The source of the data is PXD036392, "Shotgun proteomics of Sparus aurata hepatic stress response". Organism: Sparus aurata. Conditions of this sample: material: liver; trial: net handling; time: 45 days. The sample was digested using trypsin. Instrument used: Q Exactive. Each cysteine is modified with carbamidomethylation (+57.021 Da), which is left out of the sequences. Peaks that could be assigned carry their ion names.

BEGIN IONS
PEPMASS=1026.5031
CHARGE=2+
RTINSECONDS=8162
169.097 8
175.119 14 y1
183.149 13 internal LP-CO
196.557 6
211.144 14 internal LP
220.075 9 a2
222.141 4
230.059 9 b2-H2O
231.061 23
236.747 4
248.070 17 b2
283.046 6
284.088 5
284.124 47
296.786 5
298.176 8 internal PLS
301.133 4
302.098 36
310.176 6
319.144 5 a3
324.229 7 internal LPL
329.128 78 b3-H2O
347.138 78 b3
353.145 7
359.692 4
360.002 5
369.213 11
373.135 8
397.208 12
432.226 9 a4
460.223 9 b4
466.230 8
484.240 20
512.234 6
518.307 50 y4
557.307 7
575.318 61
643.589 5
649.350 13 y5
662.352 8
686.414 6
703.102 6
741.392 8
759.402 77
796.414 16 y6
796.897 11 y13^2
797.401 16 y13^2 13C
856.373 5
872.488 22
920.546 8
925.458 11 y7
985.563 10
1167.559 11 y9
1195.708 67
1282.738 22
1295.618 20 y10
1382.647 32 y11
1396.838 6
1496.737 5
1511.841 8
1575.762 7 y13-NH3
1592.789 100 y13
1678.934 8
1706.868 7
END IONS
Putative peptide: CSVLPLSQNQEFMPFVR
Confidence: 99%
Mods: only the fixed ones
Elemental formula: C91H142N24O26S2
Intensity explained: 49%
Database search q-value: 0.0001
From protein: Glycine--tRNA ligase (GARS1, A0A671WEN4)
Location: 625-641
Likely interfering peptide: DDAAPADLSPILLPSPPAYK, 2+, precursor 1026.04. Ions: 231.06 b2 | 302.10 b3 | 310.18 y2 | 373.14 b4 | 575.32 y5 | 662.35 y6 | 759.40 y7 | 856.37 b9 | 872.49 y8 | 1195.71 y11 | 1282.74 y12 | 1678.93 y16